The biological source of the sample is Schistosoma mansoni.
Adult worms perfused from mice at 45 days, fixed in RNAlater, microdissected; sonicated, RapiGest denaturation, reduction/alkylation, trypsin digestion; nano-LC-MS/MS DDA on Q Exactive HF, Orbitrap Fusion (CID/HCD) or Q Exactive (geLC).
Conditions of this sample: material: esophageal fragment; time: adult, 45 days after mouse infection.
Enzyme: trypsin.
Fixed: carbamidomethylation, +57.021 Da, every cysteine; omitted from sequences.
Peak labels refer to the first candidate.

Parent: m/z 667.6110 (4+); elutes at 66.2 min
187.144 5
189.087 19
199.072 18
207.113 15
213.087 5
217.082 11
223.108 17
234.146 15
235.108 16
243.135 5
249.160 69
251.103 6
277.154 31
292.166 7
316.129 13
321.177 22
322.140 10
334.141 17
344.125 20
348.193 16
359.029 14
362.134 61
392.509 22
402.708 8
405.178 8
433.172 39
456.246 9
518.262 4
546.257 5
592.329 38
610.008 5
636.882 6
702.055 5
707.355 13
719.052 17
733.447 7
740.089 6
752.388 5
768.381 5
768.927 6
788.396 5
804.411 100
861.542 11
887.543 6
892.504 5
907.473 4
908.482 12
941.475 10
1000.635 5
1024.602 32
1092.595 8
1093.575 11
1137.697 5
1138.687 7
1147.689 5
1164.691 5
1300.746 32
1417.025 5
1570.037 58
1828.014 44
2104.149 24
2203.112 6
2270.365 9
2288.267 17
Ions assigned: 189.087 is a(2), 199.072 is b(2)-H2O, 207.113 is internal YA-CO, 213.087 is internal PD, 217.082 is b(2), 223.108 is internal SY-CO, 234.146 is y(2), 235.108 is internal YA, 249.160 is internal IY-CO, 251.103 is internal SY, 277.154 is internal IY, 292.166 is internal YK, 321.177 is y(3), 322.140 is internal SYA, 348.193 is internal YAI, 362.134 is b(3)-H2O, 402.708 is y(8) 2+, 433.172 is b(4)-H2O, 546.257 is b(5)-H2O, 592.329 is y(6), 610.008 is y(16) 3+, 702.055 is y(18) 3+, 707.355 is y(7), 768.927 is y(14) 2+, 804.411 is y(8), 941.475 is y(9), 1828.014 is y(16), 2104.149 is y(18), 2288.267 is y(20)
Candidate sequences:
1. ESYAIYIYKVLRQVHPDTGISSK, probability 99%
Modified residues: none
Elemental formula: C122H191N31O36
Share of listed intensity explained: 62%
Bond coverage: 11 of 22
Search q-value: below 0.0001
Residues the ladder does not order: E1-S2, A4-I5, Y6-I7, Y8-K9, V10-V14, T18-I20, S22-K23